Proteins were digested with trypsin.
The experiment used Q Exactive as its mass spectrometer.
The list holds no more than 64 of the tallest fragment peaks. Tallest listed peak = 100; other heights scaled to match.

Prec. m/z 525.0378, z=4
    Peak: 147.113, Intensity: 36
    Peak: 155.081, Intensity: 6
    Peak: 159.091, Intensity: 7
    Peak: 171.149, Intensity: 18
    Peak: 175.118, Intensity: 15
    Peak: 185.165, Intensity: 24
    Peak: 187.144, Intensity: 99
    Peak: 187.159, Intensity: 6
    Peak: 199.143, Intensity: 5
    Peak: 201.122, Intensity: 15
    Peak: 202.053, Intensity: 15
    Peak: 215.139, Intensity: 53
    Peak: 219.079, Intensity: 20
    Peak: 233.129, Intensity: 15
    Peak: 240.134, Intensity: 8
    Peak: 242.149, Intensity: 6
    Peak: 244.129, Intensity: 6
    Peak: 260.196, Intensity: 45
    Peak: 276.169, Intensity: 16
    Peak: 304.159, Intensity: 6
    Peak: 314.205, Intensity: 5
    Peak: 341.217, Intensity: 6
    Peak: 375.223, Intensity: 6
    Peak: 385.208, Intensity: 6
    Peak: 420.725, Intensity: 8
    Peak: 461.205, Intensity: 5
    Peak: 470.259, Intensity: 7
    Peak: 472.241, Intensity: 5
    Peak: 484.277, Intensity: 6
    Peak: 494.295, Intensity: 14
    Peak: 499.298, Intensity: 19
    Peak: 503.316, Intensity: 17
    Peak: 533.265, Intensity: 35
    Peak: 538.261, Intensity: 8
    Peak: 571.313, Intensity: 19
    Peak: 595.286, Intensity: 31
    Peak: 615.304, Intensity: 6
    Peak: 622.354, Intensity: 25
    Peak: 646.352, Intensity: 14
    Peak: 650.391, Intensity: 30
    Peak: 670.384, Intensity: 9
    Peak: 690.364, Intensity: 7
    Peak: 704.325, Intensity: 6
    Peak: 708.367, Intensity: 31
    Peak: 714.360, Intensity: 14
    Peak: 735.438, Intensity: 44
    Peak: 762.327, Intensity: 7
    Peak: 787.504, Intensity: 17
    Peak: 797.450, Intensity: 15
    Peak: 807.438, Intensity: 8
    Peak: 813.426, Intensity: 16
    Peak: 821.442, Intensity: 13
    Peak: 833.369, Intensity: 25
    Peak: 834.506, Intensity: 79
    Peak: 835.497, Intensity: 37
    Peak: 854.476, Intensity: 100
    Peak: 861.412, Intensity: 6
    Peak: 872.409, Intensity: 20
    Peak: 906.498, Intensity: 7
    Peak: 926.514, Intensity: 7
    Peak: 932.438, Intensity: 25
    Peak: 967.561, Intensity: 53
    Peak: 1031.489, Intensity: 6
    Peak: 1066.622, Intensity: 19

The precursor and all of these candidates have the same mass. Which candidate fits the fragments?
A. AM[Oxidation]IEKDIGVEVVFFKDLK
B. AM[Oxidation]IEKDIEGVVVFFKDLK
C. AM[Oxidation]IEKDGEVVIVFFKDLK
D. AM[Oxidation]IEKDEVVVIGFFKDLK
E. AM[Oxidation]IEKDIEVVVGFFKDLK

It is D, AM[Oxidation]IEKDEVVVIGFFKDLK. Matched b and y ions stand at 9 for A, 9 for B, 9 for C, 15 for D and 10 for E.

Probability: 0.99
Ion assignments: y(1) = 147.11, b(2)-CH4SO = 155.08, b(2) = 219.08, y(2) = 260.20, y(3) = 375.22, b(4) = 461.21, int. KDEV = 472.24, y(8) 2+ = 484.28, y(4) = 503.32, int. FFKD = 538.26, y(5) = 650.39, b(6) = 704.33, y(6) = 797.45, b(7) = 833.37, y(7) = 854.48, b(8) = 932.44, y(8) = 967.56, y(9) = 1066.62